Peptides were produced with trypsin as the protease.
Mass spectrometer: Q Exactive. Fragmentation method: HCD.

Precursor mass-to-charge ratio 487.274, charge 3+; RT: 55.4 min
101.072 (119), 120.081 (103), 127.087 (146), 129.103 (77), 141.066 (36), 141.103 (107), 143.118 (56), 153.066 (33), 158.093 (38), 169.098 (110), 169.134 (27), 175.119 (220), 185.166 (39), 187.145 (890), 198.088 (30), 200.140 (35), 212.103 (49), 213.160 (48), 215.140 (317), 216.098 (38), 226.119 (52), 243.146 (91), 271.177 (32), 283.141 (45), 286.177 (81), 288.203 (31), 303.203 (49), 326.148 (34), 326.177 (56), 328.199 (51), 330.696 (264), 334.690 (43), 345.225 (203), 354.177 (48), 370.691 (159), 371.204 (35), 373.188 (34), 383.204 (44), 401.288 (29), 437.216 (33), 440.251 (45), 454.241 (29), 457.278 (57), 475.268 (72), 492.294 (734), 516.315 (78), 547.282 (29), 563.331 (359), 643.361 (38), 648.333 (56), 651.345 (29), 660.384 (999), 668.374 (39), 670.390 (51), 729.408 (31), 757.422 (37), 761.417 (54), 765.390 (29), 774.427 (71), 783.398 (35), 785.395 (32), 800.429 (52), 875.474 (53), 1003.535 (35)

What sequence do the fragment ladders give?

The 3+ precursor at m/z 487.274 corresponds to a neutral mass of 1458.800 Da.

Take water plus a proton (19.018) as the start and read the y series from the C-terminus:
y1 175.119: +156.101 = R
y2 288.203: +113.084 = L/I
y3 345.225: +57.022 = G
y4 492.294: +147.069 = F
y5 563.331: +71.037 = A
y6 660.384: +97.053 = P
y7 774.427: +114.043 = N
y8 875.474: +101.047 = T
y9 1003.535: +128.061 = Q
Going from the last y ion to the whole peptide (MH+): 456.27 = residues left unassigned

The b series goes from the N-terminus, and its starting value is a proton (1.007):
b2 215.140: +214.133 = tentatively L/I + T, order unknown
b3 286.177: +71.037 = A
b4 457.278: +171.101 = K(+43.01)
b 800.429: +343.151 = residues left unassigned

What the steps support is [gap 214.133]AK(carb)QTNPAFGLR; they leave the rest open. Each L may be isoleucine.

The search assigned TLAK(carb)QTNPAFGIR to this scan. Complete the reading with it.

- TL: calculated 214.132, observed 214.133
The whole peptide comes to 1458.794 Da, against 1458.800 measured.

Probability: 90%
Peak identities: 101.072 [imm. Q]; 120.081 [imm. F]; 141.103 [internal PA-CO]; 158.093 [y1-NH3]; 169.098 [internal PA]; 175.119 [y1]; 187.145 [a2]; 198.088 [internal TN-H2O]; 212.103 [internal NP]; 215.140 [b2]; 216.098 [internal TN]; 243.146 [internal AK(carb)]; 271.177 [y2-NH3]; 283.141 [internal NPA]; 286.177 [b3]; 288.203 [y2]; 328.199 [y3-NH3]; 330.696 [y6++]; 334.690 [b6-H2O++]; 345.225 [y3]; 371.204 [internal AK(carb)Q]; 373.188 [internal PAFG]; 440.251 [b4-NH3]; 457.278 [b4]; 475.268 [y4-NH3]; 492.294 [y4]; 563.331 [y5]; 660.384 [y6]; 668.374 [b6-H2O]; 774.427 [y7]; 783.398 [b7-NH3]; 800.429 [b7]; 875.474 [y8]; 1003.535 [y9]